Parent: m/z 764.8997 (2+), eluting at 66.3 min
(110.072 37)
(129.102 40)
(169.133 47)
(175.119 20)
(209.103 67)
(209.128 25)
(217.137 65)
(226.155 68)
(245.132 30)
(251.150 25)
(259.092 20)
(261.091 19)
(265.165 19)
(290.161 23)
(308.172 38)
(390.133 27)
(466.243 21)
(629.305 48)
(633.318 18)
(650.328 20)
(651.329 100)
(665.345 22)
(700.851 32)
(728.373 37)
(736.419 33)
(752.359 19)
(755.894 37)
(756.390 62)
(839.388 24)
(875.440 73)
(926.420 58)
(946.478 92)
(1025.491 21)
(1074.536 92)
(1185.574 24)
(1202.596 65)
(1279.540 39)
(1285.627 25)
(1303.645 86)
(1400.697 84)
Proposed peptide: KPTQQAFVYFGSR, 0.99
Modifications: none | Calculated monoisotopic mass: 1527.7834 Da | Precursor mass error: +0.9 ppm | Intensity explained: 52% | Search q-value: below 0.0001 | Measured neutral mass: 1527.785 Da
Matched peaks:
| m/z | ion |
|---|---|
| 175.119 | y1 |
| 209.128 | b2-NH3 |
| 226.155 | b2 |
| 466.243 | y4 |
| 629.305 | y5 |
| 700.851 | y12++ |
| 728.373 | y6 |
| 755.894 | p-H2O++ |
| 756.390 | p-NH3++ |
| 875.440 | y7 |
| 946.478 | y8 |
| 1074.536 | y9 |
| 1185.574 | y10-NH3 |
| 1202.596 | y10 |
| 1285.627 | y11-H2O |
| 1303.645 | y11 |
| 1400.697 | y12 |
Likely interfering peptide: IMEEVSSGTFDANK [z=2] - b2 245.132, y7 752.359, y8 839.388, y9 926.420, y10 1025.491

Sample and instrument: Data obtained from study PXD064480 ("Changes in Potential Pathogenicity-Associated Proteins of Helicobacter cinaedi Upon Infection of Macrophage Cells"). The sample material stems from Helicobacter cinaedi CCUG 18818 = ATCC BAA-847. The sample: strain: ATCC BAA-847. The enzyme used for digestion was trypsin. Acquisition was done on Q Exactive HF.